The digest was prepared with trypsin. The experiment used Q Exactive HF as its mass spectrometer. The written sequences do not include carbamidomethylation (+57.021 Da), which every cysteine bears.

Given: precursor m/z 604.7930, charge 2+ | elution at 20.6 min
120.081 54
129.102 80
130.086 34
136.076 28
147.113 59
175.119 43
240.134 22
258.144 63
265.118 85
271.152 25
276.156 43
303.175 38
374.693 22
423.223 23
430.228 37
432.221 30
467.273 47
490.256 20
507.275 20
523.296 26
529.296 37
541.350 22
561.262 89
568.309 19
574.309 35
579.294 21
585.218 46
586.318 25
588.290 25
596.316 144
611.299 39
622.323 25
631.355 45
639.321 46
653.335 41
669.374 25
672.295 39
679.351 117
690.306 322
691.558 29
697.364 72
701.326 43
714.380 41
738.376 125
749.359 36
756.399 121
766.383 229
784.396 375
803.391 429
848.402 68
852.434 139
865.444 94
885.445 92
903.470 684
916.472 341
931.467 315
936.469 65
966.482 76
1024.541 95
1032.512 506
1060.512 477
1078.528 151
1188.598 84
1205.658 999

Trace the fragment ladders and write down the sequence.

The precursor m/z of 604.7930 at charge 2+ translates to a neutral mass of 1207.571 Da.

y ladder from the C-terminus, baseline water + proton = 19.018:
y1 175.119: +156.101 = R
y2 303.175: +128.056 = Q
y3 432.221: +129.046 = E
y4 561.262: +129.041 = E
y5 690.306: +129.044 = E
y6 803.391: +113.085 = L/I
y7 916.472: +113.081 = L/I
Delta mass, final y ion to intact peptide (MH+): 292.11 = a gap that may be E + Y (this step gives no order)

So far the sequence reads [gap 292.11]LLEEEQR, with masses in place of the unread parts. Any L could be I.

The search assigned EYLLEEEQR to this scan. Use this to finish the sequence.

EY accounts for the 292.11 gap (calc. 292.106).
Whole peptide: calculated 1207.572 Da, measured 1207.571.

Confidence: 99%
Assignments: 136.076 -> Y immonium, 175.119 -> y1, 265.118 -> a2, 303.175 -> y2, 432.221 -> y3, 561.262 -> y4, 672.295 -> y5-18, 690.306 -> y5, 803.391 -> y6, 916.472 -> y7